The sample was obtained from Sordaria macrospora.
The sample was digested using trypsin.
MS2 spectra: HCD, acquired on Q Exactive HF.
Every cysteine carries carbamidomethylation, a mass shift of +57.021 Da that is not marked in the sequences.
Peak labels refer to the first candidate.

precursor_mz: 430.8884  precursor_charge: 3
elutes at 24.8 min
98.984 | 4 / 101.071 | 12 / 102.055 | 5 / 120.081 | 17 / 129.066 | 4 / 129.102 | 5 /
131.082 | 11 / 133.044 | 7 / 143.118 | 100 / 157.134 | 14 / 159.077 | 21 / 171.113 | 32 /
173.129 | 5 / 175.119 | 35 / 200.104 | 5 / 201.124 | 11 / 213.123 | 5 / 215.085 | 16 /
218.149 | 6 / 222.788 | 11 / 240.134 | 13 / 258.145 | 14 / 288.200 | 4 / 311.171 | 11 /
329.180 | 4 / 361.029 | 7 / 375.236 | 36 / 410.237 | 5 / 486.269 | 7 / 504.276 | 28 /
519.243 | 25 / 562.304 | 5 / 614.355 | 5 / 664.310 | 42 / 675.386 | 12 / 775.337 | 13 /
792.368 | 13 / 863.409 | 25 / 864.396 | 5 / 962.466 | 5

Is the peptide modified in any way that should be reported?
None.

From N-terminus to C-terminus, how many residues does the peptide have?
Residues: 12.

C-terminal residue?
The residue is arginine (R).

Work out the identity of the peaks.
175.119: y_1, 288.200: y_2, 375.236: y_3, 504.276: y_4, 664.310: y_5, 792.368: y_6, 863.409: y_7, 962.466: y_8, 171.113: b_2, 258.145: b_3, 329.180: b_4, 486.269: y_4-H2O, 775.337: y_6-NH3, 240.134: b_3-H2O, 311.171: b_4-H2O, 410.237: b_5-H2O, 143.118: a_2, 131.082: int(SA-CO), 159.077: int(SA), 173.129: int(LS-CO), 200.104: int(AQ), 201.124: int(LS), 101.071: immonium Q, 102.055: immonium E, 133.044: immonium C(cam)

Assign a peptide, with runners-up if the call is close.
GLSAVAQCESLR, probability 0.99

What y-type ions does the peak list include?
y1, y2, y3, y4, y5, y6, y7 and y8.

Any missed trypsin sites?
Zero missed sites.